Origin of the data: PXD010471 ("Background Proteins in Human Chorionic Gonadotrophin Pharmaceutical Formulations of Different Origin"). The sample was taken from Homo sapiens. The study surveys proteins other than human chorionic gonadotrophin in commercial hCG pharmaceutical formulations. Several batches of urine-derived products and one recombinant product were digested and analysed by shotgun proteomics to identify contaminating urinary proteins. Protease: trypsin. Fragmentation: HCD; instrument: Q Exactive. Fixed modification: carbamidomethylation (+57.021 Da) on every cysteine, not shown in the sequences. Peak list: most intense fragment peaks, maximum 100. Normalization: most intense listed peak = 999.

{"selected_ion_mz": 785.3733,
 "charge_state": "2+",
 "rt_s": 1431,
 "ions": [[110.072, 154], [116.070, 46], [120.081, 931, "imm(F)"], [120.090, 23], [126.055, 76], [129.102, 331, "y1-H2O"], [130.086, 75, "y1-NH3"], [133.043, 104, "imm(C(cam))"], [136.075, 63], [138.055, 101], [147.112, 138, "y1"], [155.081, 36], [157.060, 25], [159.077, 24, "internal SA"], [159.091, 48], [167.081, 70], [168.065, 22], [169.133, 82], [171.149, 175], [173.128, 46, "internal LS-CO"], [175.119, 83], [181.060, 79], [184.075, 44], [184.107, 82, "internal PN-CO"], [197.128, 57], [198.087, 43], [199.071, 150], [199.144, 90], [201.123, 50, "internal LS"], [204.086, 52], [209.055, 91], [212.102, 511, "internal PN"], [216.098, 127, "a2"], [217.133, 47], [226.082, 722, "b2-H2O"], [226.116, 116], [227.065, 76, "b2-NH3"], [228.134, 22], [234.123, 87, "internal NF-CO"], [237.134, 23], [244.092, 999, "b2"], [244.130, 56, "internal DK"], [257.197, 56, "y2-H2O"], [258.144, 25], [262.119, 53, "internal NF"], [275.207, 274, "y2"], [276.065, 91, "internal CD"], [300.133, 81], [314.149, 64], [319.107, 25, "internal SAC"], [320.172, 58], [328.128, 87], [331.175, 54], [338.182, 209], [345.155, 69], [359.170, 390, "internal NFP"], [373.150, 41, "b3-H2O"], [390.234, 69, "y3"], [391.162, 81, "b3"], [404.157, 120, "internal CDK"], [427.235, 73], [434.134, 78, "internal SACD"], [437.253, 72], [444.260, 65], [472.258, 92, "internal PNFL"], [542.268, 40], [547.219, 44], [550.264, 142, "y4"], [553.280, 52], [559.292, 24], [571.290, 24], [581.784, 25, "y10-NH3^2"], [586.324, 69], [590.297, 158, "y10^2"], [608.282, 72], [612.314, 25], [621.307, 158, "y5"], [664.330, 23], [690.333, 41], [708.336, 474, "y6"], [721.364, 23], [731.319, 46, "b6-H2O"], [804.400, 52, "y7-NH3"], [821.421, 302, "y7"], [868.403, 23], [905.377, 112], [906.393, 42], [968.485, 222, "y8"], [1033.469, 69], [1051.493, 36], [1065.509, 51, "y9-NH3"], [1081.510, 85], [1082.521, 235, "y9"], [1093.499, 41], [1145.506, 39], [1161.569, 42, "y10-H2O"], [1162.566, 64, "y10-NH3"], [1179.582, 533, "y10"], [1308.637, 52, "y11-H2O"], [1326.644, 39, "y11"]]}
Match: ENFPNFLSACDKK - 99%
Elemental formula: C69H104N18O22S | Monoisotopic mass: 1568.7293 Da | Cleavages seen: 11 of 12 | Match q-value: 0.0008